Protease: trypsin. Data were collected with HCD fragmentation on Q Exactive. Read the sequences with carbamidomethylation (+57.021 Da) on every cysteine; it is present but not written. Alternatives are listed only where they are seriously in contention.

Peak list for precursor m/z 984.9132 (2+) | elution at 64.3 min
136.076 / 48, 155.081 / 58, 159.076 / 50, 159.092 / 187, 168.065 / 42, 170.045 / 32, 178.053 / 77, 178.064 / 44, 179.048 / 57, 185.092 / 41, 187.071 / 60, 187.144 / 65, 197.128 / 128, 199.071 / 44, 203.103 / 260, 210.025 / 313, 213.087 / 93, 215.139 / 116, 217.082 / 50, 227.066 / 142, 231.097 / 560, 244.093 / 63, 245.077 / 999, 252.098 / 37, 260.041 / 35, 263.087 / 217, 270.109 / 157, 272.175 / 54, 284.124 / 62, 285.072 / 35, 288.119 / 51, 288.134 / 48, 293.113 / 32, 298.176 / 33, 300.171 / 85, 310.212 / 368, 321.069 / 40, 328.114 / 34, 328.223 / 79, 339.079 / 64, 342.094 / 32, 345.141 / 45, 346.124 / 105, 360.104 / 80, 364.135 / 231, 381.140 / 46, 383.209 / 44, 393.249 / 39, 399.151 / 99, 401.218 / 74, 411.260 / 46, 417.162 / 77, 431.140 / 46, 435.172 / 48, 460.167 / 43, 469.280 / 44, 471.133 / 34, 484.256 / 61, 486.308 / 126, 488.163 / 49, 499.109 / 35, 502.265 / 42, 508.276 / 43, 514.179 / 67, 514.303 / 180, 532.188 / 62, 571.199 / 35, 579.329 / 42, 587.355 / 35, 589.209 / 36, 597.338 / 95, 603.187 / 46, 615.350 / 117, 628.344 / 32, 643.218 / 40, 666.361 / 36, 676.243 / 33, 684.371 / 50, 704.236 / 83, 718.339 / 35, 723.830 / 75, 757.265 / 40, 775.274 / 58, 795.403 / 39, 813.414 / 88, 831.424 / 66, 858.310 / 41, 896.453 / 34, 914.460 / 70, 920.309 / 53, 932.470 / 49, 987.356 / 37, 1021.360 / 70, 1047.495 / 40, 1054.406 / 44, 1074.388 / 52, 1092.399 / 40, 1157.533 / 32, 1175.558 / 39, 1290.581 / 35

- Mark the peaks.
    263.087 y2 +ED
  364.135 y3 +T
  435.172 y4 +A
  215.139 b2 +LT
  328.223 b3 +L
  514.303 b4 +W
  615.350 b5 +T
  831.424 b7 +SE
  932.470 b8 +T
  1047.495 b9 +D
  1175.558 b10 +Q
  1290.581 b11 +D
  245.077 y2-H2O
  346.124 y3-H2O
  417.162 y4-H2O
  532.188 y5-H2O
  197.128 b2-H2O
  310.212 b3-H2O
  597.338 b5-H2O
  684.371 b6-H2O
  813.414 b7-H2O
  914.460 b8-H2O
  187.144 a2
  486.308 a4
  587.355 a5
  159.076 int(DA-CO)
  187.071 int(DA)
  199.071 int(SE-H2O)
  203.103 int(ET-CO)
  213.087 int(ET-H2O)
  217.082 int(SE)
  231.097 int(ET)
  244.093 int(DQ)
  270.109 int(DAT-H2O)
  272.175 int(LW-CO)
  288.119 int(DAT)
  288.134 int(WT)
  300.171 int(LW)
  342.094 int(DED-H2O)
  345.141 int(TDQ)
  360.104 int(DED)
  383.209 int(TLW-H2O)
  401.218 int(TLW)
  431.140 int(DEDA)
  460.167 int(TDQD)
  488.163 int(DQDE)
  502.265 int(TLWT)
  159.092 immonium W

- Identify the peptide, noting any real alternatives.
  LTLWTSETDQDEDATED
Confidence: very strong, 99%